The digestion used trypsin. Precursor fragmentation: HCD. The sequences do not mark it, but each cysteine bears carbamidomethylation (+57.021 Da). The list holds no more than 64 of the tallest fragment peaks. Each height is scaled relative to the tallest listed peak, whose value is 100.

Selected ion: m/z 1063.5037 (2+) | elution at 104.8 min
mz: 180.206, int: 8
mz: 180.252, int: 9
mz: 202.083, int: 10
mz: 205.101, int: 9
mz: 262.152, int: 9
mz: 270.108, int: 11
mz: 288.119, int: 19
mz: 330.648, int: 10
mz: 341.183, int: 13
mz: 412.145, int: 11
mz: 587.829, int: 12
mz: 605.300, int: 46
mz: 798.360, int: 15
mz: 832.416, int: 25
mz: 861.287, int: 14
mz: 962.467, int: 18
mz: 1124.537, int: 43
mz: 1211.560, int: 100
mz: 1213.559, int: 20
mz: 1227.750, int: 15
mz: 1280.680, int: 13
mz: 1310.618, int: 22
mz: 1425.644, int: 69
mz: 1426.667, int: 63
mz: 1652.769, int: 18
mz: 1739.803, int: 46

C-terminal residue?
R (arginine).

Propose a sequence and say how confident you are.
ESAVSNLDVSYENLSAANSR [0.99]

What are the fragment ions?
202.083 is internal SN, 262.152 is y2, 270.108 is b3-18, 288.119 is b3, 605.300 is y6, 798.360 is b8-18, 832.416 is y8, 1124.537 is y10, 1211.560 is y11, 1310.618 is y12, 1425.644 is y13, 1652.769 is y15, 1739.803 is y16

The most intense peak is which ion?
At m/z 1211.560: y11, corresponding to the last 11 residues (SYENLSAANSR), charge 1+.

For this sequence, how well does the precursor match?
The m/z should be 1063.5035 in theory, so the error is +0.2 ppm.

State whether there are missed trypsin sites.
The peptide contains none.

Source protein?
Flagellin (B9G79_15400, A0A1Z3NBK6, Bdellovibrio bacteriovorus), residues 214 to 233 (not unique: other genes encoding it, 1).